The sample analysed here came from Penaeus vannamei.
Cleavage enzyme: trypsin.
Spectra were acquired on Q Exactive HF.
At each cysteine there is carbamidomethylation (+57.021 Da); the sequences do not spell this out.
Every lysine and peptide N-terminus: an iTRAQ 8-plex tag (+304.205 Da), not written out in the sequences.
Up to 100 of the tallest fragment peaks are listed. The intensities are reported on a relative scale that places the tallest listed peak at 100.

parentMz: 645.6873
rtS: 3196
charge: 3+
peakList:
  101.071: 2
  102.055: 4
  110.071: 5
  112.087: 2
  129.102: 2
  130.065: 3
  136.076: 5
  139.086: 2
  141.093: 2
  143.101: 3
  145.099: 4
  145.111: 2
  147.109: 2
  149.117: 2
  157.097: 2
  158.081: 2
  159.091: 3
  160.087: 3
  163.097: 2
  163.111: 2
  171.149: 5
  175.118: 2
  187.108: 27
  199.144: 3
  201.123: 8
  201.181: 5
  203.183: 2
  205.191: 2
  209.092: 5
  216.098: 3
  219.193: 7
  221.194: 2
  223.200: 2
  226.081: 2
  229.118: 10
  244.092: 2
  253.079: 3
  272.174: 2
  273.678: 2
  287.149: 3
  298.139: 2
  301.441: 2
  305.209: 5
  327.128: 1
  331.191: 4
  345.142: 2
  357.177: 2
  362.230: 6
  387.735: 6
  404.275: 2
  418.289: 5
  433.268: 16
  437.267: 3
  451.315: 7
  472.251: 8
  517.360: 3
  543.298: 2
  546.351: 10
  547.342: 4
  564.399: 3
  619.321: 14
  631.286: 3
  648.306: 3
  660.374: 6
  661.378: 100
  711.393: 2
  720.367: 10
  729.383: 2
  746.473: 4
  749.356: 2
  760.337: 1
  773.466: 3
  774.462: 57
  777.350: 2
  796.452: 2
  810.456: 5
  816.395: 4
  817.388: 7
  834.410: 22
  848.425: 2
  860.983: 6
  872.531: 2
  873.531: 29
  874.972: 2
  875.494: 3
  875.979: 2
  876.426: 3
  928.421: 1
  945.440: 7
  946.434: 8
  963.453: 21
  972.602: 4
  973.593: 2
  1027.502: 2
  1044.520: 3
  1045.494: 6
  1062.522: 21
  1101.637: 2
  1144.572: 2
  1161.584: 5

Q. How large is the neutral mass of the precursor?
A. Neutral mass = 3 × (m/z − 1.00728) = 1934.040 Da.

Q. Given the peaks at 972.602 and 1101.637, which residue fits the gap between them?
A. Observed difference: 129.035. Matching residue: glutamate (E). Residue mass: 129.043.

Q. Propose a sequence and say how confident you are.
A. GALDIVVENTFREPA
Reliability: very strong, 99%
Also possible: none in contention

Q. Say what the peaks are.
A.
102.06,imm. E
112.09,imm. R-NH3
171.15,internal VV-CO
187.11,y2
199.14,internal VV
201.12,internal LD-CO
216.10,internal NT
226.08,internal EN-H2O
229.12,internal LD
244.09,internal EN
298.14,y3-H2O
305.21,whole tag
327.13,internal ENT-H2O
345.14,internal ENT
362.23,b1
433.27,b2
472.25,y4
546.35,b3
619.32,y5
661.38,b4
720.37,y6
746.47,a5
774.46,b5
810.46,b12 2+
816.40,y7-H2O
817.39,y7-NH3
834.41,y7
873.53,b6
874.97,b13 2+
945.44,y8-H2O
946.43,y8-NH3
963.45,y8
972.60,b7
1044.52,y9-H2O
1045.49,y9-NH3
1062.52,y9
1101.64,b8
1144.57,y10-NH3
1161.58,y10